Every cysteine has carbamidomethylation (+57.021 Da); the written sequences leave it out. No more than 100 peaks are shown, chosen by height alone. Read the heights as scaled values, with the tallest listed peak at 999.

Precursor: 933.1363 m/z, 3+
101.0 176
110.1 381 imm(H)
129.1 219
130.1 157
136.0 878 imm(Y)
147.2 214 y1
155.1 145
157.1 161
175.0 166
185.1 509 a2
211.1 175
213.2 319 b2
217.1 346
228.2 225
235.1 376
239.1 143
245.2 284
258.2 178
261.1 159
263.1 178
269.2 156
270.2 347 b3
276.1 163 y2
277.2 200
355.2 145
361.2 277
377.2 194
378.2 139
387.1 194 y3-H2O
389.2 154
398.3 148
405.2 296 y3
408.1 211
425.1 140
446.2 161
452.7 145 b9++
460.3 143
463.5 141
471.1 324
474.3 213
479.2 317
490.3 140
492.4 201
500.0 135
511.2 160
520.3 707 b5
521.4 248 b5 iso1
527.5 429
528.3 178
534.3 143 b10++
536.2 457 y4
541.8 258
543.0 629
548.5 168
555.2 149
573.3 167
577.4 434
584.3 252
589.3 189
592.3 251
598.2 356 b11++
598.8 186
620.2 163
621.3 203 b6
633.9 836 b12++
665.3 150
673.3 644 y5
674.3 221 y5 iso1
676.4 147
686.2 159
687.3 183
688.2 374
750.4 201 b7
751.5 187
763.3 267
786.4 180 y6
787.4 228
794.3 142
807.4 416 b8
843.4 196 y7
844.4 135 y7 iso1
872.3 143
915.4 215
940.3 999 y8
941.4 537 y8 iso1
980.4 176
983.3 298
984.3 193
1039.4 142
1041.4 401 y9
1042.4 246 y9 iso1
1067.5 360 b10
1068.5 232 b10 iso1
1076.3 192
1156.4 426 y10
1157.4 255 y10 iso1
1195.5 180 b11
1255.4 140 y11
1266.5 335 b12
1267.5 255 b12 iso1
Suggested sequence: IVGIHTEGPYQAIYVDTPGLHMEEK
How sure: very high, 99%
Modifications: none
Monoisotopic mass: 2796.3793 Da
Precursor error: +2.8 ppm
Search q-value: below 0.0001
Neutral mass: 2796.387 Da

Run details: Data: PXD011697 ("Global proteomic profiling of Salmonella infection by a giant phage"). Sampled organism(s): Salmonella phage SPN3US. Experimental condition: material: cells; medium: M9CA medium with glucose. The proteins were cleaved with trypsin. Spectrometer: Orbitrap Fusion Lumos. The fragment scans are low resolution (about ±0.5 m/z).